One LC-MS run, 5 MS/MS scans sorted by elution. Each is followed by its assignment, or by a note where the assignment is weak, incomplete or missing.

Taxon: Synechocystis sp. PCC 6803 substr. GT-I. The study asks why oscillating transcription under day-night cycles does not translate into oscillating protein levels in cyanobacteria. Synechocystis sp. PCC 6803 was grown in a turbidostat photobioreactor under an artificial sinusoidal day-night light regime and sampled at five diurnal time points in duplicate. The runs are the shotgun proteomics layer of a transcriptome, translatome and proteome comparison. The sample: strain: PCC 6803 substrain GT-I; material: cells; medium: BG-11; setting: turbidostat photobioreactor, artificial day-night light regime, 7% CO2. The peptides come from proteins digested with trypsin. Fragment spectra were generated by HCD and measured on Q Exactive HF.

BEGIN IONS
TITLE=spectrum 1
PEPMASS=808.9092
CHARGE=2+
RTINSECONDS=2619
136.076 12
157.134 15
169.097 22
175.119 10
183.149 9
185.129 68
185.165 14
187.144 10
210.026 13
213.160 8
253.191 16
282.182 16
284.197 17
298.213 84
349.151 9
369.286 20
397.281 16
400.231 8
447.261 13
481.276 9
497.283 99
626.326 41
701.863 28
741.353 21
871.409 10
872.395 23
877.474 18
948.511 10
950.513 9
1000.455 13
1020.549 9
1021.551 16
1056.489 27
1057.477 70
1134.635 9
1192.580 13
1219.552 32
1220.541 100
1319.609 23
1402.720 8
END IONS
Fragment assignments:
ion	m/z
imm. Y	136.076
a2	157.134
y1	175.119
b2	185.129
internal LV-CO	185.165
internal LV	213.160
internal ALV	284.197
b3	298.213
internal YGQ	349.151
a4	369.286
b4	397.281
y4	400.231
internal ALVY	447.261
y5	497.283
y6	626.326
y7	741.353
y8	872.395
y9	1000.455
y10	1057.477
y11	1220.541
y12	1319.609
Peptide call: IALVYGQMN(deam)EPPGAR
Match probability: 99%
Alternative assignments: nothing close
Monoisotopic mass: 1615.8028 Da | Backbone bonds with an ion: 11 of 14

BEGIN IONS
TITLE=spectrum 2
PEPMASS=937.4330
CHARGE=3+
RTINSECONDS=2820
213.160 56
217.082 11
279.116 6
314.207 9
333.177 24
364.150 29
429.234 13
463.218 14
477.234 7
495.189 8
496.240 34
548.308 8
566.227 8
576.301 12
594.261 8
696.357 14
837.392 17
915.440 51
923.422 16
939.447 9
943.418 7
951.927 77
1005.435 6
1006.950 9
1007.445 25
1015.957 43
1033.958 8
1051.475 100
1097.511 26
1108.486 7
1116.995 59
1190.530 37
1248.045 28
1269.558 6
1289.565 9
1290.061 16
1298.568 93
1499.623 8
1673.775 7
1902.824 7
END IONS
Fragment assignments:
ion	m/z
b2	213.160
internal TD	217.082
internal FM	279.116
b3	314.207
y3	333.177
internal TDF	364.150
b4	429.234
internal IYGE	463.218
internal ITDF	477.234
internal TDFM	495.189
y4	496.240
a5	548.308
b5	576.301
y6	696.357
y16^2	837.392
y18^2	923.422
y9	939.447
y19-NH3^2	943.418
y19^2	951.927
y20-H2O^2	1006.950
y20-NH3^2	1007.445
y20^2	1015.957
y21^2	1051.475
y11	1097.511
y22-NH3^2	1108.486
y22^2	1116.995
y23^2	1190.530
y24^2	1248.045
y13	1269.558
y25-H2O^2	1289.565
y25-NH3^2	1290.061
y25^2	1298.568
y16	1673.775
Peptide call: VITDFMAQGGDFTRGN(deam)GTGGESIYGEK picked at isotope +2
Match probability: 90%
Alternative assignments: nothing close
Monoisotopic mass: 2807.2708 Da | Backbone bonds with an ion: 15 of 26

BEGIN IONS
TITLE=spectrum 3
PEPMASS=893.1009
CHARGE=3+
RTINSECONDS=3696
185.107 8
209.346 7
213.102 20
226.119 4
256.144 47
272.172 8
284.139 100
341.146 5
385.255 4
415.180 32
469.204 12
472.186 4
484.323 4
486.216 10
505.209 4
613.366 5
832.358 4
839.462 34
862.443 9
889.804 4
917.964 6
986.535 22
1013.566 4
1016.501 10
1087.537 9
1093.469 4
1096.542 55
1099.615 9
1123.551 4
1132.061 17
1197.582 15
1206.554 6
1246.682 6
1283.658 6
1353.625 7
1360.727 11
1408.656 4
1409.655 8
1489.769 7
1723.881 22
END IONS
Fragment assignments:
ion	m/z
internal PQ	226.119
a2	256.144
y2	272.172
b2	284.139
internal PQD	341.146
y3	385.255
b3	415.180
internal PQDQ	469.204
y4	484.323
b4	486.216
y5	613.366
y7	839.462
y14^2	862.443
y15-NH3^2	917.964
y8	986.535
y18-H2O^2	1087.537
y18^2	1096.542
y9	1099.615
y19-NH3^2	1123.551
y19^2	1132.061
y20^2	1197.582
y10	1246.682
y11	1360.727
y12	1489.769
y14	1723.881
Peptide call: (+26)-AWMAPQDQPHENFIFPEEVLPR
Match probability: 85%
Alternative assignments: nothing close
Monoisotopic mass: 2676.2795 Da | Backbone bonds with an ion: 14 of 21

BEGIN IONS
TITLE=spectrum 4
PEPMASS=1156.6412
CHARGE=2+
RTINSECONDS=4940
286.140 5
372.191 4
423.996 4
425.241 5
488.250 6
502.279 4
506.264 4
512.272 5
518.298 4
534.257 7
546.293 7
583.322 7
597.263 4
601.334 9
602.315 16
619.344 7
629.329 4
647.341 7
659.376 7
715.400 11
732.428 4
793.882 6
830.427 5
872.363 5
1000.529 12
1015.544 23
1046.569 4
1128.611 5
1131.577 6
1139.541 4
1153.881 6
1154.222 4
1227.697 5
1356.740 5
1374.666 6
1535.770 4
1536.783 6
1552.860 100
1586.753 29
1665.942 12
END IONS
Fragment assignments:
ion	m/z
b3	286.140
internal PVEV	425.241
y4	502.279
a5	506.264
b5	534.257
a6	619.344
b6-H2O	629.329
b6	647.341
y9	1015.544
y11	1227.697
y12	1356.740
y14	1552.860
y15	1665.942
Peptide call: LGS(fo)TFLLPVEVIPMALTPVMR
Match probability: 25%
Alternative assignments: (fo)-LGSTFLLPVEVIPMALTPVMR, 10%
These differ only in where the modification sits.

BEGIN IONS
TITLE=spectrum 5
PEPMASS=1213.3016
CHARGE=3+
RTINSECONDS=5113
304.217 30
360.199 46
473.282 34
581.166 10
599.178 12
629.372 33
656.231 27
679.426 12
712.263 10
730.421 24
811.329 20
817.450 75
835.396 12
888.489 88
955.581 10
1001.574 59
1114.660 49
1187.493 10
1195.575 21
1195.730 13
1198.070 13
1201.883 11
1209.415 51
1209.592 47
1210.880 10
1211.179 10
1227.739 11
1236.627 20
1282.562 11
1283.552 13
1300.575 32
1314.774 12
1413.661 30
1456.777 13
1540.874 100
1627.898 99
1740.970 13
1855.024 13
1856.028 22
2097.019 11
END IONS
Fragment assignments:
ion	m/z
y3	360.199
y4	473.282
y6	629.372
b6-NH3	656.231
y7	730.421
y8	817.450
y9	888.489
y10	1001.574
y11	1114.660
b11	1187.493
y12	1227.739
b12-H2O	1282.562
b12-NH3	1283.552
b12	1300.575
y13	1314.774
b13	1413.661
y15	1540.874
y16	1627.898
y17	1740.970
y18	1855.024
y18 isotope	1856.028
b20	2097.019
Peptide call: QGWDDAVESAQLLAQGLNISPESILLASTGVIGQR picked at isotope +1
Match probability: 99%
Alternative assignments: nothing close
Monoisotopic mass: 3635.8795 Da | Backbone bonds with an ion: 17 of 34